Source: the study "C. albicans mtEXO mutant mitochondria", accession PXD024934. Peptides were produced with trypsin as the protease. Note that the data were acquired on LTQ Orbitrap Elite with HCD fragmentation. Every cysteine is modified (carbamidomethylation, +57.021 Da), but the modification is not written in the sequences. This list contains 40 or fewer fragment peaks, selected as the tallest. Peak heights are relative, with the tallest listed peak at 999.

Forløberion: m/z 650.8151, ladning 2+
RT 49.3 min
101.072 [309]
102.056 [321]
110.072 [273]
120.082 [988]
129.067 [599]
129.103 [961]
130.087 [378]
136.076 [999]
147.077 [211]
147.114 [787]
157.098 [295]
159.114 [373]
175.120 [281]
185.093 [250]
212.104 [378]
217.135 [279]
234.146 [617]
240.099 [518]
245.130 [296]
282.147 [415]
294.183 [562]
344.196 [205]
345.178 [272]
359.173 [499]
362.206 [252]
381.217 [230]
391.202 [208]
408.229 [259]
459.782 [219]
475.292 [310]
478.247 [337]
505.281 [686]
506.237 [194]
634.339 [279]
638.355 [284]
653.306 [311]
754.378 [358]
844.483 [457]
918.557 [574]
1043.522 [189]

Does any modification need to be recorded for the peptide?
No, none to report.

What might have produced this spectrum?
EQGNSFYLQSK
Match probability: 99%

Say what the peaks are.
ion	m/z
y1+	147.114
y2+	234.146
y3+	362.206
y4+	475.292
y5+	638.355
y9+	1043.522
y1-H2O+	129.103
y1-NH3+	130.087
y3-H2O+	344.196
y3-NH3+	345.178
b2-H2O+	240.099
a1+	102.056
immonium Q	101.072
immonium F	120.082
immonium Y	136.076

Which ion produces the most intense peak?
Peak at m/z 136.076, assigned immonium Y: the immonium ion of tyrosine.

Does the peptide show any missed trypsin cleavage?
Missed cleavages: none.